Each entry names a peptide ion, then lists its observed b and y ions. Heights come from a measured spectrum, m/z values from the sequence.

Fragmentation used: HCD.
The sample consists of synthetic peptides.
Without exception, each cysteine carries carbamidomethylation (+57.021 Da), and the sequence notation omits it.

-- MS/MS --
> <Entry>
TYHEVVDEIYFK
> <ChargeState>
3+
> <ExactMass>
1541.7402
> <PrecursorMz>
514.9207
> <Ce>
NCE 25
mz,Int.,assignment
147.113,160,y1
265.118,10,b2
266.114,20,b4++
285.668,70,y4++
294.181,260,y2
315.648,120,b5++
365.182,110,b6++
402.177,60,b3
407.703,80,y6++
422.695,200,b7++
457.245,850,y3
487.217,60,b8++
531.220,280,b4
543.759,20,b9++
570.329,500,y4
630.288,1000,b5
639.822,60,y10++
699.371,360,y5
721.354,70,y11++
729.357,220,b6
814.398,1000,y6
844.384,170,b7
913.467,100,y7
973.426,260,b8
1086.510,30,b9

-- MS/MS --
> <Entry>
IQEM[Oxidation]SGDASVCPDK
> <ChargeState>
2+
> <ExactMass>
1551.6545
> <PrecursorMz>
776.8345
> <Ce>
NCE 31
mz,Int.,assignment
147.113,90,y1
242.150,830,b2
262.140,100,y2
359.193,1000,y3
371.193,320,b3
518.228,90,b4
519.223,760,y4
591.742,30,y11++
605.260,20,b5
618.292,140,y5
656.263,50,y12++
705.324,270,y6
720.292,80,y13++
776.361,370,y7
848.345,20,b8
891.388,110,y8
948.409,290,y9
1035.441,480,y10
1182.477,220,y11
1194.477,10,b11
1311.519,500,y12

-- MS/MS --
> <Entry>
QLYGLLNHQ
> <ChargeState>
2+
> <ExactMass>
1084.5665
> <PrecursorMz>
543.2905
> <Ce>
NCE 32
mz,Int.,assignment
147.076,930,y1
242.150,330,b2
284.135,750,y2
312.677,20,y5++
398.178,500,y3
405.213,120,b3
422.719,130,y7++
462.235,30,b4
470.256,120,b8++
479.261,10,y8++
511.262,660,y4
624.346,230,y5
681.368,1000,y6
844.431,860,y7
957.515,70,y8

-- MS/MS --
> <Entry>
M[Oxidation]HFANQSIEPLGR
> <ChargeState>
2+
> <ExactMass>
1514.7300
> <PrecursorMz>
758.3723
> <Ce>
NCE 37
mz,Int.,assignment
175.119,198,y1
232.140,105,y2
285.102,791,b2
345.224,35,y3
432.170,384,b3
442.277,1000,y4
503.207,70,b4
571.320,174,y5
617.250,47,b5
684.404,128,y6
684.855,105,y12++
745.309,23,b6
771.436,337,y7
832.341,12,b7
899.495,186,y8
1013.537,384,y9
1074.467,12,b9
1084.575,779,y10
1231.643,779,y11
1368.702,35,y12